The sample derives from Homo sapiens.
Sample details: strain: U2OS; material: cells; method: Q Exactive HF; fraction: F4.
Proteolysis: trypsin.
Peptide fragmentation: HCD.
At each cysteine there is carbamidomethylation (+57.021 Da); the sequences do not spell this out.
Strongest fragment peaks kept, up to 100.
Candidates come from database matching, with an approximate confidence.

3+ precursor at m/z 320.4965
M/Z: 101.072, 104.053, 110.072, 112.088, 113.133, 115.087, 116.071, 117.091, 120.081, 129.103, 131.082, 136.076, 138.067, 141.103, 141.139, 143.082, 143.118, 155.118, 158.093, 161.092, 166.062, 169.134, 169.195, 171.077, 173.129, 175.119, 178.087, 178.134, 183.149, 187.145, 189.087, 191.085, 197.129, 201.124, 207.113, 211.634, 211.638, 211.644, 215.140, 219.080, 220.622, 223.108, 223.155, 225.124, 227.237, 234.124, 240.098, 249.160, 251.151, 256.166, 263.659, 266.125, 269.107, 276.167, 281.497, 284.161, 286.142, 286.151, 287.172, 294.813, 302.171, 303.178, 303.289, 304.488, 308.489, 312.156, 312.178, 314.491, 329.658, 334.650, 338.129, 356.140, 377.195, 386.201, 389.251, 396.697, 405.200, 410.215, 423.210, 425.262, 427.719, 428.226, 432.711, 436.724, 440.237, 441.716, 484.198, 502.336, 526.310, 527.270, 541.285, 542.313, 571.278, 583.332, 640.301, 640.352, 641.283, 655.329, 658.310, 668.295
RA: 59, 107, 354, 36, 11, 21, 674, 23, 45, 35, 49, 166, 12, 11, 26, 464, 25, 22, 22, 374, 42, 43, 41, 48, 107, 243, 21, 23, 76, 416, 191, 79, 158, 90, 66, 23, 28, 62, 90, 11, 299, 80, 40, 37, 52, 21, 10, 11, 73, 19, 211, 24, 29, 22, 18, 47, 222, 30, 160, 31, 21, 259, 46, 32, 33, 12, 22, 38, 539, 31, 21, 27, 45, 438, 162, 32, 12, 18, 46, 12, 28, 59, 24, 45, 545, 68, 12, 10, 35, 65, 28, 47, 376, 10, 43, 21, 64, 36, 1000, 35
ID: STLSMHQR, 99%
Mods: none; Molecular formula: C38H66N14O13S; Theoretical neutral mass: 958.4654 Da; Backbone bonds with an ion: 7 of 7; Protein's organism: Homo sapiens; Order taken from the database: none
Fragment ions: 101.072 = imm. Q, 104.053 = imm. M, 110.072 = imm. H, 112.088 = imm. R-17, 158.093 = y1-17, 161.092 = a2, 171.077 = b2-18, 173.129 = LS-28 internal, 175.119 = y1, 187.145 = TL-28 internal, 189.087 = b2, 191.085 = SM-28 internal, 197.129 = TL-18 internal, 201.124 = LS internal, 215.140 = TL internal, 219.080 = SM internal, 220.622 = y3^2+, 266.125 = HQ internal, 269.107 = MH internal, 284.161 = b3-18, 286.142 = y4^2+, 286.151 = y2-17, 302.171 = b3, 303.178 = y2, 314.491 = prec-18^3+, 329.658 = y5^2+, 338.129 = SMH-18 internal, 356.140 = SMH internal, 377.195 = y6-18^2+, 386.201 = y6^2+, 423.210 = y3-17, 427.719 = y7-18^2+, 436.724 = y7^2+, 440.237 = y3, 484.198 = SMHQ internal, 571.278 = y4, 640.301 = y5-18, 641.283 = y5-17, 658.310 = y5